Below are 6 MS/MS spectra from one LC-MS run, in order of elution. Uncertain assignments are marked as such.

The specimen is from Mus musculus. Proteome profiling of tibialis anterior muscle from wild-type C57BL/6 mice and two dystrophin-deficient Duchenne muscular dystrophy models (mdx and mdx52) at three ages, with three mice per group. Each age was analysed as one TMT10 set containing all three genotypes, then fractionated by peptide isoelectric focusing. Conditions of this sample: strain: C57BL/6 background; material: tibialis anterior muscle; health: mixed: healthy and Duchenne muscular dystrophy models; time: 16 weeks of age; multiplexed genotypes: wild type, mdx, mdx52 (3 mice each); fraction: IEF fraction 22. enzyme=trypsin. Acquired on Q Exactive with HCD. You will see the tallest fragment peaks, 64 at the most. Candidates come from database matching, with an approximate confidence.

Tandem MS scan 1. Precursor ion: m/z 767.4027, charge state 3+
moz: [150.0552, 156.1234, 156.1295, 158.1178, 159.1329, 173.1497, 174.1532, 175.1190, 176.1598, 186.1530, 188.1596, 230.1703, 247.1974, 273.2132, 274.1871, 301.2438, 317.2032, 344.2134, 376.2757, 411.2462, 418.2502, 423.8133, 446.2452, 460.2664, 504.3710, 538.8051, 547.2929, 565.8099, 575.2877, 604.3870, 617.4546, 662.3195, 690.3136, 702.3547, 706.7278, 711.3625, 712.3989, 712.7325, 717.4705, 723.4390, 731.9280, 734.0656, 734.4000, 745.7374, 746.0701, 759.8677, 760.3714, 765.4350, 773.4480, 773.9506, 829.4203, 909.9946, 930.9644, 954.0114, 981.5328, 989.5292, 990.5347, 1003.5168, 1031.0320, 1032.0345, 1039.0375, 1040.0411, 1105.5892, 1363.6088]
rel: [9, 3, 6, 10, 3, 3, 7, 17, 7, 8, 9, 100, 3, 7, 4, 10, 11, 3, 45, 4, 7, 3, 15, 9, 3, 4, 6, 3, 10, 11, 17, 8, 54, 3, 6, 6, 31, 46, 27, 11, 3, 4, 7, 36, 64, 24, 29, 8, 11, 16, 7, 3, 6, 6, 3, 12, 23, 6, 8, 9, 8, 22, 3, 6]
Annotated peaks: y1 +K[TMT6plex] (376.28), y2 +K[Succinyl] (604.39), y3 +L (717.47), y7 (1105.59), y8^2+ +K[TMT6plex] (731.93), b1 +[TMT6plex]-S (317.20), b2 +E (446.25), b3 +E (575.29), b4 +D (690.31), a2 (418.25), a3 (547.29), a4 (662.32), precursor-64^3+ (745.74), cleaved tag (230.17), precursor-64^3+ isotope (746.07)
Best candidate: [TMT6plex]-SEEDM[Oxidation]K[TMT6plex]GSEDLK[Succinyl]K[TMT6plex] with an M+1 precursor
Certainty: probable
Next best: none found
Order not shown by the fragments: G7-D10

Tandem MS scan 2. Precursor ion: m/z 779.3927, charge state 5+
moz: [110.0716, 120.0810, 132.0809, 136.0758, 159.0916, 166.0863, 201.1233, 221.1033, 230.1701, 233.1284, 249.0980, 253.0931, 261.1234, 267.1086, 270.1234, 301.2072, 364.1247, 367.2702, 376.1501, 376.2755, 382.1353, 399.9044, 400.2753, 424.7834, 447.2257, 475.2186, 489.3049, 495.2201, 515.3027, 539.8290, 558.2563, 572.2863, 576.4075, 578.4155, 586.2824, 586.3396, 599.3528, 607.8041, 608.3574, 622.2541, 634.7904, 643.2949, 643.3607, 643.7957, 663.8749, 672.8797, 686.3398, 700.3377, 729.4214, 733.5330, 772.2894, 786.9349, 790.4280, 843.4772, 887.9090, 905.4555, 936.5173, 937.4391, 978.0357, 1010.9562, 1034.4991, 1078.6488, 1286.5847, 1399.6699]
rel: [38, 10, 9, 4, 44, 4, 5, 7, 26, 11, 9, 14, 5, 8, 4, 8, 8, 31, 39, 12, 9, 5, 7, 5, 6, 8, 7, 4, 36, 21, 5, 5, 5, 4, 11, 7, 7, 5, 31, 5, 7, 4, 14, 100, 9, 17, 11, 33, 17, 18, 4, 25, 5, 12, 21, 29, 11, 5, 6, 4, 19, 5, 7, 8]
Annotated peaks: y1 +K[TMT6plex] (376.28), y2 +K[TMT6plex] (733.53), y2^2+ (367.27), y3^2+ +D (424.78), y4^2+ +E (489.30), y5 +T (1078.65), y5^2+ (539.83), y6^2+ +H (608.36), y7^2+ +E (672.88), y8^2+ +I (729.42), y9^2+ +D (786.93), y10^2+ +L (843.48), y11^2+ +W (936.52), b1 +[TMT6plex]-A (301.21), b2 +V (400.28), b3 +D (515.30), b4 +A (586.34), b5 +G (643.36), b6 +F (790.43), b7 +D (905.46), b8 +E (1034.50), b9^2+ +H (586.28), b10 +D (1286.58), b10^2+ (643.80), b11 +I (1399.67), b11^2+ (700.34), b14^2+ +PYD (887.91), b15^2+ +V (937.44), b16^2+ +M[Oxidation] (1010.96), y6-18^2+ (599.35), y7-18^2+ (663.87), b10-18^2+ (634.79), internal PY-28 (233.13), internal EH-18 (249.10), internal HD (253.09), internal PY (261.12), internal EH (267.11), internal DEH-18 (364.12), internal PYD (376.15), internal DEH (382.14), internal PYDV (475.22), internal EHDI (495.22), internal PYDVM[Oxidation] (622.25), Imm-H (110.07), Imm-F (120.08), Imm-Y (136.08), Imm-W (159.09), cleaved tag (230.17)
Best candidate: [TMT6plex]-AVDAGFDEHDIPYDVM[Oxidation]WLDIEHTEDK[TMT6plex]K[TMT6plex] with an M+1 precursor
Certainty: confident
Next best: none found
Order not shown by the fragments: P12-D14

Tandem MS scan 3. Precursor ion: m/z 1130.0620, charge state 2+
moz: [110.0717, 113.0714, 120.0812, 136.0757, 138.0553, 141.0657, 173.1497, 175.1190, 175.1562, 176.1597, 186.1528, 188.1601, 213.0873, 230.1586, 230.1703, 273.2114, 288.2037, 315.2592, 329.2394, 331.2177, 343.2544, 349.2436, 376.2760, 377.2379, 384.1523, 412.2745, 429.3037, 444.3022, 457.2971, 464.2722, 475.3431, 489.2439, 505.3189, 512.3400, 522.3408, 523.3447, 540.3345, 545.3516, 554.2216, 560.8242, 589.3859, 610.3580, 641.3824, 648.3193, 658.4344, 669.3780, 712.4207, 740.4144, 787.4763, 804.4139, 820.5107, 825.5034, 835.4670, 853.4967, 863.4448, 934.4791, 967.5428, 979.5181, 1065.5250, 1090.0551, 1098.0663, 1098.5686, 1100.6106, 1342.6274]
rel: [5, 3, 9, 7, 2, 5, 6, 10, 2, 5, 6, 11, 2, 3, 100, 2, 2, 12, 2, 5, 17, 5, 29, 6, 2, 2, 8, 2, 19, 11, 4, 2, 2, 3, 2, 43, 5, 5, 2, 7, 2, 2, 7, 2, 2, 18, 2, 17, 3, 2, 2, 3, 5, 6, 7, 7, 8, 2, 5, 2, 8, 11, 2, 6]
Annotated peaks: y1 +K[TMT6plex] (376.28), y2 +F (523.34), y6 (863.44), y7 +A (934.48), y8 +M (1065.53), y10 +NY (1342.63), b1 +[TMT6plex]-L (343.25), b2 +N (457.30), b5 +M[Oxidation]EA (804.41), b3-64 (540.33), b4-64 (669.38), b5-64 (740.41), b6-64 (853.50), b7-64 (967.54), a1 (315.26), a2 (429.30), precursor-64^2+ (1098.07), Imm-F (120.08), Imm-Y (136.08), cleaved tag (230.17), precursor-64^2+ isotope (1098.57)
Best candidate: [TMT6plex]-LNM[Oxidation]EAINYMAAD[Dehydrated]GDFK[TMT6plex]
Certainty: possible
Next best: [TMT6plex]-LNM[Oxidation]EAINYMAADGD[Dehydrated]FK[TMT6plex], possible
Localization is not certain.

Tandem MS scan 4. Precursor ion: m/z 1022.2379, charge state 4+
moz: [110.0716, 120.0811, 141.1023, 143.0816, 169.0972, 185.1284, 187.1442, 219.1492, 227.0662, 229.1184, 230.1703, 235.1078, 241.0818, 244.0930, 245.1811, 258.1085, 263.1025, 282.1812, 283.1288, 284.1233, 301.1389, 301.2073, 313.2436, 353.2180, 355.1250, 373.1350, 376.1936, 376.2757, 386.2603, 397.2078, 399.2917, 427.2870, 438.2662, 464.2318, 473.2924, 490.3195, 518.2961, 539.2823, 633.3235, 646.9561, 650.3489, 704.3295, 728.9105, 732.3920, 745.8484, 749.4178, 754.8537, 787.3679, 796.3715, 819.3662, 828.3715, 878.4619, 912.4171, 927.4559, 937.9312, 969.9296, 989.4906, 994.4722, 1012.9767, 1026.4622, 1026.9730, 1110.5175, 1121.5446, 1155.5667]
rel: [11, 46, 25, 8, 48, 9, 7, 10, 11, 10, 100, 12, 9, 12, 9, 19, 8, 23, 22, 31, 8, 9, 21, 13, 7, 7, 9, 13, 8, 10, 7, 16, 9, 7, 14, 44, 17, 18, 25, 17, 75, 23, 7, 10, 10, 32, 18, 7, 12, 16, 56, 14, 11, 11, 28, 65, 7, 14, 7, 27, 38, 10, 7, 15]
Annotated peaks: y2 +K[TMT6plex]N (490.32), y3 +C[Carbamidomethyl] (650.35), y4 +V (749.42), y5 +E (878.46), y7 +DQ (1121.54), b1 +[TMT6plex]-A (301.21), b2 +H (438.27), b6 (927.46), b6^2+ (464.23), b8 +VE (1155.57), b10^2+ +HD (704.33), b11^2+ +T (754.85), b12^2+ +M[Oxidation] (828.37), b14^2+ +PA (912.42), b15^2+ +D (969.93), b15^3+ (646.96), b18^2+ +LPA (1110.52), y2-17 (473.29), y3-17 (633.32), y4-17 (732.39), y6-17 (989.49), b11-18^2+ (745.85), b12-18^2+ (819.37), internal PA-28 (141.10), internal AA (143.08), internal PA (169.10), internal AI (185.13), internal EV (229.12), internal DF-28 (235.11), internal DQ (244.09), internal QE (258.11), internal DF (263.10), internal LPA (282.18), internal PAD (284.12), internal PAIA (353.22), internal EDQ-18 (355.13), internal EDQ (373.14), internal PADL (397.21), internal C[Carbamidomethyl]K[TMT6plex] (518.30), internal PAIAAD (539.28), Imm-H (110.07), Imm-F (120.08), cleaved tag (230.17)
Best candidate: [TMT6plex]-AHC[Carbamidomethyl]LSEVEHDTM[Oxidation]PADLPAIAADFVEDQEVC[Carbamidomethyl]K[TMT6plex]N
Certainty: confident
Next best: none found
Order not shown by the fragments: C3-E6, V7-E8, H9-D10, P13-A14, L16-A18, I19-E25, D26-Q27, K31-N32

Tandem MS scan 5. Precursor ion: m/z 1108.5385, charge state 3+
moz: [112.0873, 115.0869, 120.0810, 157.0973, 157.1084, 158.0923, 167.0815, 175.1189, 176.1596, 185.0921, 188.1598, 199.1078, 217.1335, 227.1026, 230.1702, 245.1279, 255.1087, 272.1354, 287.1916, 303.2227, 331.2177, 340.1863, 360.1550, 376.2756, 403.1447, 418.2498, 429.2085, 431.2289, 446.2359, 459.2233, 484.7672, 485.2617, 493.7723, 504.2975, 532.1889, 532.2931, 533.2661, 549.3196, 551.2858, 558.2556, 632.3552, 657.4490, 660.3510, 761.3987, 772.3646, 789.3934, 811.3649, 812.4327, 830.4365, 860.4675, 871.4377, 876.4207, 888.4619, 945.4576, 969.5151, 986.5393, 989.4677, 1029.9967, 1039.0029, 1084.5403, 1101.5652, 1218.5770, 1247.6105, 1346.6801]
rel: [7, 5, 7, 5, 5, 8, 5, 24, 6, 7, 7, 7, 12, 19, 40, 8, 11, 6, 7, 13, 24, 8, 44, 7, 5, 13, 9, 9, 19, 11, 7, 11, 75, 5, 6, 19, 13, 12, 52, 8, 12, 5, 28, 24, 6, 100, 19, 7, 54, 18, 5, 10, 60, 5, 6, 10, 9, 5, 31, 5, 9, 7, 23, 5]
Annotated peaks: y1 +R (175.12), y4 +PSS (446.24), y5 +S (533.27), y8 +PSL (830.44), y9 +R (986.54), y9^2+ (493.77), y10 +D (1101.57), y10^2+ (551.29), y15^2+ (876.42), y17^2+ +PE (989.47), y18^2+ +V (1039.00), y21^2+ +PFD (1218.58), b1 +[TMT6plex]-T (331.22), b2 +S (418.25), b3 +N (532.29), b4 +Q (660.35), b5 +E (789.39), b6 +V (888.46), b9 +PFD (1247.61), b10 +V (1346.68), y1-18 (157.11), y1-17 (158.09), y4-17 (429.21), y8-18 (812.43), y9-17 (969.52), y9-18^2+ (484.77), y9-17^2+ (485.26), y10-17 (1084.54), y14-17^2+ (811.36), y18-18^2+ (1030.00), b5-17 (772.36), b6-17 (871.44), a1 (303.22), a3 (504.30), a4 (632.36), a5 (761.40), a6 (860.47), internal PS-28 (157.10), internal PS-18 (167.08), internal PS (185.09), internal PE-28 (199.11), internal PF-28 (217.13), internal PE (227.10), internal PF (245.13), internal DR (272.14), internal PEL (340.19), internal PFD (360.16), internal VPFD (459.22), internal PELW[Dioxidation] (558.26), Imm-R-17 (112.09), Imm-F (120.08), cleaved tag (230.17)
Best candidate: [TMT6plex]-TSNQEVPFDVPELW[Dioxidation]FGDDRPSLSPSSR
Certainty: likely
Next best: none found

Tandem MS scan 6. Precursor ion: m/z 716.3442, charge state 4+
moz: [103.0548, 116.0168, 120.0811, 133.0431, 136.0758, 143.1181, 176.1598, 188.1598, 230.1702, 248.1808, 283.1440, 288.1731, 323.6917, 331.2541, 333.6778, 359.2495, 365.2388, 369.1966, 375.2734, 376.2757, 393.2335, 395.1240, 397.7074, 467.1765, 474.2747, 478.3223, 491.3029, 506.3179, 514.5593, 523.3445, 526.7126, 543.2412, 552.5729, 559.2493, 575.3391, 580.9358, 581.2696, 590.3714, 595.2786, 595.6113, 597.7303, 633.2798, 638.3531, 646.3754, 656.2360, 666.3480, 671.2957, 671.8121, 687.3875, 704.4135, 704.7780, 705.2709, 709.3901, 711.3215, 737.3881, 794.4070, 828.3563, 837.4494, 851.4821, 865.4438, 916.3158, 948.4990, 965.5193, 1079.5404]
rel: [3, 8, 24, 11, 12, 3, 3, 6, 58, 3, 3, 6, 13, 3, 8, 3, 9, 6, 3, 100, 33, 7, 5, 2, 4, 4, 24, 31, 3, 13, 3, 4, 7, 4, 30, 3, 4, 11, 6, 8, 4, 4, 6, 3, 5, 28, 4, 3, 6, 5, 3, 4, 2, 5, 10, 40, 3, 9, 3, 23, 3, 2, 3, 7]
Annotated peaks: y1 +K[TMT6plex] (376.28), y2 +D (491.30), y3 +V (590.37), y4 +N (704.41), y5 +F (851.48), y6 +N (965.52), b1 +[TMT6plex]-Y (393.23), b2 +L (506.32), b3 +C[Carbamidomethyl] (666.35), b4 +A (737.39), b5 +G (794.41), b6 +A (865.44), b8 +VD (1079.54), y1-17 (359.25), y2-17 (474.27), y4-17 (687.39), y6-17 (948.50), y9-17^2+ (671.81), a1 (365.24), a2 (478.32), a3 (638.35), a4 (709.39), a6 (837.45), internal NLE[Cation:Ca] (395.12), Imm-F (120.08), Imm-C(cam) (133.04), Imm-Y (136.08), cleaved tag (230.17)
Best candidate: [TMT6plex]-YLC[Carbamidomethyl]AGAVDFYNNLENFNVDK[TMT6plex], carrying a calcium ion in place of two protons (+37.947 Da) at an undetermined site
Certainty: probable
Next best: none found